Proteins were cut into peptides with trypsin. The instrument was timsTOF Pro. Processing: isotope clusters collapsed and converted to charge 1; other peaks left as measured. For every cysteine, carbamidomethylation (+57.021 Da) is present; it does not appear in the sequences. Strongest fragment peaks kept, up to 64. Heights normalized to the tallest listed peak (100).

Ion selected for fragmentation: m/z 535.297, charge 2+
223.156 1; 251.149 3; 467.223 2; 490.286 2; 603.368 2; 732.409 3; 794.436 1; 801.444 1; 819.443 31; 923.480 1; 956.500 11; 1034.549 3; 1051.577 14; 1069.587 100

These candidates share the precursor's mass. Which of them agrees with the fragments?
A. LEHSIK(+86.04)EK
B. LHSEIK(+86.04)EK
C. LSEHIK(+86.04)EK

Candidate B: LHSEIK(+86.04)EK.

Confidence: fairly high
Marked peaks: 490.286 -> y3 | 603.368 -> y4 | 732.409 -> y5 | 819.443 -> y6 | 956.500 -> y7 | 251.149 -> b2 | 467.223 -> b4 | 794.436 -> b6 | 923.480 -> b7 | 223.156 -> a2 | 1069.587 -> p